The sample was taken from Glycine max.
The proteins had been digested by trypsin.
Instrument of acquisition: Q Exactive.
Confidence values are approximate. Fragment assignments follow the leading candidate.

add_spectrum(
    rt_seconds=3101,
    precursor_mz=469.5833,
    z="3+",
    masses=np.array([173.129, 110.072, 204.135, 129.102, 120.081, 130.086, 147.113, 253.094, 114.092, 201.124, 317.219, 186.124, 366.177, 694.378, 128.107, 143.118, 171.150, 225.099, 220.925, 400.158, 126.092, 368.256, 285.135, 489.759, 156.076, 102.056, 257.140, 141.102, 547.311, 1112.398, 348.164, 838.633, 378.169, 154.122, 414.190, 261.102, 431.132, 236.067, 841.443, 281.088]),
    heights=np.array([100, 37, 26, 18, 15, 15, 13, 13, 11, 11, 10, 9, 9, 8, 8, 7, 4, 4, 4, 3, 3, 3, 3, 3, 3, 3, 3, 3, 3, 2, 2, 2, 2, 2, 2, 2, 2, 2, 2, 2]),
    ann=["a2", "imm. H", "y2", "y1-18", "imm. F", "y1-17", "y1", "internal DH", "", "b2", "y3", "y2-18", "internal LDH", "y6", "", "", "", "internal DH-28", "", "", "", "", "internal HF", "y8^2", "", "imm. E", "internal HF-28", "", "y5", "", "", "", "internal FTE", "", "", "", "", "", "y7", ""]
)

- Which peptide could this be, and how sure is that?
  SLLDHFFTELGK
Probability correct: 99%

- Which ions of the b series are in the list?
  b2.

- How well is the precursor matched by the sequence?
  Since the calculated m/z is 469.5820, the error works out to +2.8 ppm.